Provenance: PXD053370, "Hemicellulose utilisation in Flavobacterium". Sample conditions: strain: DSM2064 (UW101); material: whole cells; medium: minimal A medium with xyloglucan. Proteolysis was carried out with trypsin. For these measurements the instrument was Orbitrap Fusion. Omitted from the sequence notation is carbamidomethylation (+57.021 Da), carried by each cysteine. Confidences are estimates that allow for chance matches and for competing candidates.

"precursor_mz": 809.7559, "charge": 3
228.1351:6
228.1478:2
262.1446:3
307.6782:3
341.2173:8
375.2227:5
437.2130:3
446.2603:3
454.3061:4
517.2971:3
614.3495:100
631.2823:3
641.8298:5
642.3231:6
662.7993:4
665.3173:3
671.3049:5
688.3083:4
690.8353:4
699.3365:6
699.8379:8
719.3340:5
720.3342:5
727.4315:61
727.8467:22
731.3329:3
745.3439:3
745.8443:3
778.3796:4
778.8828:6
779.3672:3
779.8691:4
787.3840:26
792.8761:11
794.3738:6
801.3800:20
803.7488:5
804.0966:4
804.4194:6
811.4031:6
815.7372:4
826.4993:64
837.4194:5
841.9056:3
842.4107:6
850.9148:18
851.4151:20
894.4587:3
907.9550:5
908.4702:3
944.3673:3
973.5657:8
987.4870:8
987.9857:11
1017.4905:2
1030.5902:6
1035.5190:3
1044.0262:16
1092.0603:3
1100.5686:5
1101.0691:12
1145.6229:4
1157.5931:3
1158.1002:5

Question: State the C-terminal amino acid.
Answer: Lysine, written K.

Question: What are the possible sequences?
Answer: INIIGEHIDYNDGFVLPAAIDK (0.99)

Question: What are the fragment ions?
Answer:
614.3495  y6
826.4993  y8
727.4315  y7
727.8467  b13(2+)
851.4151  b15(2+) M+1
801.3800  b14(2+)
850.9148  b15(2+)
1044.0262  y19(2+)
1101.0691  y20(2+) M+1
987.9857  y18(2+) M+1
792.8761  b14-NH3(2+)
341.2173  b3
973.5657  y9
987.4870  y18(2+)
699.8379  b12(2+) M+1
699.3365  b12(2+)
842.4107  b15-NH3(2+)
228.1351  b2
1030.5902  y10
1158.1002  y21(2+) M+1
1100.5686  y20(2+)
641.8298  b11(2+)
803.7488  prec-H2O(3+)
375.2227  y3
719.3340  b13-NH3(2+)
1145.6229  y11
690.8353  b12-NH3(2+)
454.3061  b4
517.2971  y5
307.6782  y6(2+)
1035.5190  y19-NH3(2+)
437.2130  IGEH internal
841.9056  b15-H2O(2+)
1092.0603  y20-NH3(2+)
1157.5931  y21(2+)
446.2603  y4
894.4587  y16(2+)